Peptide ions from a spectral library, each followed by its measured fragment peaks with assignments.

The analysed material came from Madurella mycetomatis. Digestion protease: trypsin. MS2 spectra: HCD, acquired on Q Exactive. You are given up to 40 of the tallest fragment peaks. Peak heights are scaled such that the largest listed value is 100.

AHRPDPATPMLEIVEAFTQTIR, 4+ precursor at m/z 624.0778
175.119 31 y1
185.165 11
201.106 13
201.124 18 int. VE-CO
225.043 16
229.119 17 int. VE
239.095 27
243.134 18 int. LE
288.203 15 y2
289.146 17 b5++
342.184 17 int. PML
389.252 22 y3
423.717 36 b8++
450.227 29
463.238 25 b9-H2O++
471.228 26 int. PMLE
472.241 27 b9++
483.210 14
499.765 17
517.309 32 y4
537.761 52 b10++
577.283 66 b5
593.108 14
594.810 16
618.354 62 y5
658.826 47 b12++
745.367 31 b7
765.427 54 y6
802.429 20
828.411 54 b8-H2O
836.462 58 y7
846.421 50 b8
871.378 16
919.496 17
965.511 100 y8
1074.521 38 b10
1126.518 17
1289.717 19
1316.637 20 b12
2566.585 19
Conf.: almost certain, 99%